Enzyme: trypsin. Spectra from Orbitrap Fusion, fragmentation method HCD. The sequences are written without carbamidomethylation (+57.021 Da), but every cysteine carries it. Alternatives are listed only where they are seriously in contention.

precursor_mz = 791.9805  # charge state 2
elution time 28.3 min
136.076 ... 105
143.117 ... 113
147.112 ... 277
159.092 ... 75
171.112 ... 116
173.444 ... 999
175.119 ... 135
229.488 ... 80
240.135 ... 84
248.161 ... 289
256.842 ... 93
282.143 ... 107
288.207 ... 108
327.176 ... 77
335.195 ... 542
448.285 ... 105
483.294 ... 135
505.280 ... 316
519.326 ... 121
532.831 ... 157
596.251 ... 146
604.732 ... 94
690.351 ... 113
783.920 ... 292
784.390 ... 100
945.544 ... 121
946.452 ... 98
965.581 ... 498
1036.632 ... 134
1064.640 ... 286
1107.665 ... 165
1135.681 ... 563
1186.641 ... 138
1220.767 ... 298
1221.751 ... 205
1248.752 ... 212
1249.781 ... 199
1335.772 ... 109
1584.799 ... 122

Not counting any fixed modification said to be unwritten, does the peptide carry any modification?
No, none.

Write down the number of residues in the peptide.
It contains 15 residues.

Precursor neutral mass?
1581.946 Da, found by subtracting 1.00728 from the m/z and multiplying the difference by 2.

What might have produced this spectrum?
GIILREPSVVAISTK
Confidence: 0.99

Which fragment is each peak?
a2+ at 143.117, y1+ at 147.112, b2+ at 171.112, y2+ at 248.161, y3+ at 335.195, y4+ at 448.285, b9++ at 483.294, b10++ at 532.831, b9+ at 965.581, b10+ at 1064.640, b11+ at 1135.681, a12+ at 1220.767, b12+ at 1248.752

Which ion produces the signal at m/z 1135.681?
The peak at m/z 1135.681 belongs to b11+, i.e. the first 11 residues (GIILREPSVVA), charge 1+.

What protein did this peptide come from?
Cell shape-determining protein MreB (ppx, D5RDX3), residues 39 to 53.